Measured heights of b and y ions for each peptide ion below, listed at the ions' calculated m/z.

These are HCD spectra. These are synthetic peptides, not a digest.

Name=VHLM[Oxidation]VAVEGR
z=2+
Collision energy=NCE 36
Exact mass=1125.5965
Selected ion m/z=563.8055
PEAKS
175.119,6 y1
232.140,25 y2
237.135,100 b2
334.183,2 b6 2+
350.219,29 b3
361.183,4 y3
445.742,1 y8 2+
460.251,6 y4
497.254,7 b4
514.271,37 y9 2+
531.289,19 y5
596.323,2 b5
630.357,23 y6
667.360,3 b6
766.428,1 b7
777.392,19 y7
890.476,23 y8
1027.535,1 y9

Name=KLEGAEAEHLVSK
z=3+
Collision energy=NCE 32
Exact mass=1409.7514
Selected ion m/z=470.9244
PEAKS
147.113,43 y1
234.145,100 y2
242.186,15 b2
292.182,42 y5 2+
314.669,1 b6 2+
333.213,48 y3
356.703,4 y6 2+
371.229,8 b3
392.222,21 y7 2+
428.250,4 b4
446.297,52 y4
456.743,12 y8 2+
483.238,95 b9 2+
492.261,12 y9 2+
499.287,22 b5
520.772,45 y10 2+
539.780,34 b10 2+
583.356,57 y5
585.293,41 y11 2+
589.314,11 b11 2+
628.330,26 b6
632.830,11 b12 2+
641.836,33 y12 2+
699.367,20 b7
712.399,31 y6
783.436,45 y7
828.410,43 b8
912.479,26 y8
965.469,11 b9
983.516,9 y9
1040.537,35 y10
1078.553,1 b10
1169.580,8 y11

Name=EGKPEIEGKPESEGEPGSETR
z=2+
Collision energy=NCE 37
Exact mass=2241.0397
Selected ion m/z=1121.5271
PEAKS
175.119,7 y1
276.167,16 y2
315.166,6 b3
646.315,46 y6
654.346,19 b6
832.380,15 y8
964.448,13 y18 2+
1048.454,17 y10
1274.550,100 y12
1459.666,22 y14
1588.708,12 y15

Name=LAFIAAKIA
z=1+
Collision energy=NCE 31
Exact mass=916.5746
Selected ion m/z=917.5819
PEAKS
185.128,17 b2
331.234,39 y3
332.197,100 b3
402.271,21 y4
445.281,19 b4
516.318,34 b5
587.355,36 b6
715.450,16 b7
828.534,62 b8

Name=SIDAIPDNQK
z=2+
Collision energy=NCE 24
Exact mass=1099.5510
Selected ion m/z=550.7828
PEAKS
147.113,1 y1
201.123,19 b2
275.171,1 y2
301.151,1 y5 2+
316.150,16 b3
357.693,1 y6 2+
387.187,39 b4
389.214,3 y3
450.725,1 y8 2+
500.271,8 b5
504.241,1 y4
507.267,1 y9 2+
597.324,1 b6
601.294,100 y5
714.378,11 y6
785.415,9 y7
900.442,43 y8
954.453,1 b9

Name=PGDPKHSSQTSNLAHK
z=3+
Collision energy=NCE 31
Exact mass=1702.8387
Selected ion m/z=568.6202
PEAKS
147.113,12 y1
270.108,80 b3
403.693,13 b8 2+
467.723,37 b9 2+
605.302,20 y11 2+
669.350,15 y12 2+
669.368,15 y6
675.326,15 b13 2+
710.844,22 b14 2+
717.876,100 y13 2+
770.416,43 y7
803.900,42 y15 2+

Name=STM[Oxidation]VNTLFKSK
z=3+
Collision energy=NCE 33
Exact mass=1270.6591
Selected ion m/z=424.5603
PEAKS
147.113,23 y1
181.624,1 y3 2+
189.087,27 b2
234.145,63 y2
255.158,6 y4 2+
311.700,2 y5 2+
336.122,12 b3
362.240,34 y3
419.245,6 y7 2+
435.191,7 b4
468.779,8 y8 2+
509.308,100 y4
542.297,10 y9 2+
549.234,4 b5
563.284,4 b10 2+
592.821,1 y10 2+
622.392,23 y5
650.281,4 b6
723.440,18 y6
837.483,29 y7
936.551,7 y8

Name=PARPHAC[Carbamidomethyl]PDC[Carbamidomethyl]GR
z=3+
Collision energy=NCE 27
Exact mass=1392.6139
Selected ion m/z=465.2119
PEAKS
169.097,1 b2
175.119,2 y1
232.140,1 y2
280.159,25 b5 2+
302.629,26 y5 2+
315.677,32 b6 2+
325.198,6 b3
382.644,12 y6 2+
392.171,24 y3
395.693,62 b7 2+
418.163,2 y7 2+
422.251,1 b4
486.692,1 y8 2+
501.732,11 b9 2+
507.198,8 y4
535.219,5 y9 2+
559.310,30 b5
604.251,100 y5
610.258,2 b11 2+
613.269,9 y10 2+
630.347,16 b6
648.788,28 y11 2+
764.281,18 y6
790.378,5 b7
835.319,9 y7

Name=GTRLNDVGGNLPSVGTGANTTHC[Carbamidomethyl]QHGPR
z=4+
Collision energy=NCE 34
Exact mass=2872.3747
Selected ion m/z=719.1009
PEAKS
159.076,4 b2
175.119,8 y1
272.172,6 y2
329.193,17 y3
446.204,4 y7 2+
466.252,7 y4
492.746,4 b10 2+
496.728,3 y8 2+
542.305,5 b5
549.289,15 b11 2+
592.945,15 y17 3+
594.311,8 y5
604.273,8 y10 2+
639.791,3 y11 2+
657.331,32 b6
668.302,15 y12 2+
719.376,100 b15 2+
747.337,53 y14 2+
754.341,16 y6
756.400,17 b7
796.871,24 y15 2+
813.421,7 b8
840.387,31 y16 2+
870.443,17 b9
888.913,89 y17 2+
891.400,17 y7
984.486,66 b10
992.448,11 y8
1093.496,9 y9
1097.570,19 b11
1207.539,8 y10
1278.576,3 y11
1335.597,6 y12
1436.645,4 y13
1493.666,3 y14

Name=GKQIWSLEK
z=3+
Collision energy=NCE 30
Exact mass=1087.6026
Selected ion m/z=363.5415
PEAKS
147.113,50 y1
186.124,37 b2
276.155,50 y2
307.176,5 b5 2+
314.182,46 b3
331.679,2 y5 2+
389.239,26 y3
427.266,37 b4
452.250,2 y7 2+
476.271,100 y4
662.351,11 y5

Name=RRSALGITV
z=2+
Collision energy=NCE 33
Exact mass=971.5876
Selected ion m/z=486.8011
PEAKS
118.086,41 y1
219.134,100 y2
236.143,13 b4 2+
321.196,38 b6 2+
377.738,42 b7 2+
428.262,51 b8 2+
584.363,15 b5
641.384,16 b6
754.468,14 b7

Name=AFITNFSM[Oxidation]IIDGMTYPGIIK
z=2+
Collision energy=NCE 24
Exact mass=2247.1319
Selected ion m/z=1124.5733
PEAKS
147.113,8 y1
219.113,16 b2
260.197,13 y2
332.197,17 b3
433.245,9 b4
527.355,100 y5
547.287,9 b5
690.419,20 y6
694.356,12 b6
791.466,23 y7
851.433,9 y15 2+
958.978,33 y17 2+
979.528,28 y9
1015.521,16 y18 2+
1094.555,59 y10
1154.591,12 b10
1207.639,54 y11
1269.618,11 b11
1320.723,32 y12
1467.759,21 y13
1554.791,44 y14
1701.859,19 y15